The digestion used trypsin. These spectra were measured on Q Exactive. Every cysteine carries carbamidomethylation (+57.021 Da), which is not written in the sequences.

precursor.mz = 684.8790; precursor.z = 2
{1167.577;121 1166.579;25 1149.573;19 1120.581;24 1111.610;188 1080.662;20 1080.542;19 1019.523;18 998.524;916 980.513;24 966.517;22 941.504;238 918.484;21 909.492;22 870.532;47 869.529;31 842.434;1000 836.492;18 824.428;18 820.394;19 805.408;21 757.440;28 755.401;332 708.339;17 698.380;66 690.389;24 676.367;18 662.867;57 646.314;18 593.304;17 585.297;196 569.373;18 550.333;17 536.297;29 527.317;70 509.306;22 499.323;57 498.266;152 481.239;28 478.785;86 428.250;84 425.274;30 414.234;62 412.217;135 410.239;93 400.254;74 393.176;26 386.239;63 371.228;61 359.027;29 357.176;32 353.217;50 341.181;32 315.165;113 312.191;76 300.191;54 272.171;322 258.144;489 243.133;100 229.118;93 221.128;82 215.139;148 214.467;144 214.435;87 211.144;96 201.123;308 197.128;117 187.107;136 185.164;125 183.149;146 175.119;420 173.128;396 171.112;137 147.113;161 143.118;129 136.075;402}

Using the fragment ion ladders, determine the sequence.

From precursor m/z 684.8790 and charge 2+, the neutral mass comes to 1367.743 Da.

Here is the y series, read from the C-terminus and starting from water plus a proton (19.018):
y1 175.119: +156.101 = R
y2 272.171: +97.052 = P
y4 498.266: +226.095 = a mass that would fit E + P
y5 585.297: +87.031 = S
y6 698.380: +113.083 = L/I
y7 755.401: +57.021 = G
y8 842.434: +87.033 = S
y9 941.504: +99.070 = V
y10 998.524: +57.020 = G
y11 1111.610: +113.086 = L/I
End of the y ladder to MH+: 257.14 = a mass that would fit E + K, or R + T

b series read N-terminus first; origin at a proton (1.007):
b? 258.144: +257.137 = a mass that would fit E + K, or R + T
b? 371.228: +113.084 = L/I
b? 428.250: +57.022 = G
b? 527.317: +99.067 = V

These singly charged ions give only part of the sequence: [257.137 Da]LGVSGLS[226.095 Da]PR. L is written for L/I.

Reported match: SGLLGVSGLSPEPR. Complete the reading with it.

SGL accounts for the 257.137 gap (calc. 257.138).
PE accounts for the 226.095 gap (calc. 226.095).
Peptide mass: 1367.741 Da (calculated).

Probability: 99%
Annotated peaks: 175.119 [y1 +R]; 272.171 [y2 +P]; 498.266 [y4 +PE]; 585.297 [y5 +S]; 698.380 [y6 +L]; 755.401 [y7 +G]; 842.434 [y8 +S]; 941.504 [y9 +V]; 998.524 [y10 +G]; 1111.610 [y11 +L]; 258.144 [b3 +SGL]; 371.228 [b4 +L]; 428.250 [b5 +G]; 527.317 [b6 +V]; 481.239 [y4-17]; 824.428 [y8-18]; 980.513 [y10-18]; 353.217 [b4-18]; 410.239 [b5-18]; 509.306 [b6-18]; 400.254 [a5]; 499.323 [a6]; 676.367 [parent-17^2]; 143.118 [internal-GL-28]; 171.112 [internal-GL]; 173.128 [internal-LS-28]; 187.107 [internal-VS]; 201.123 [internal-LS]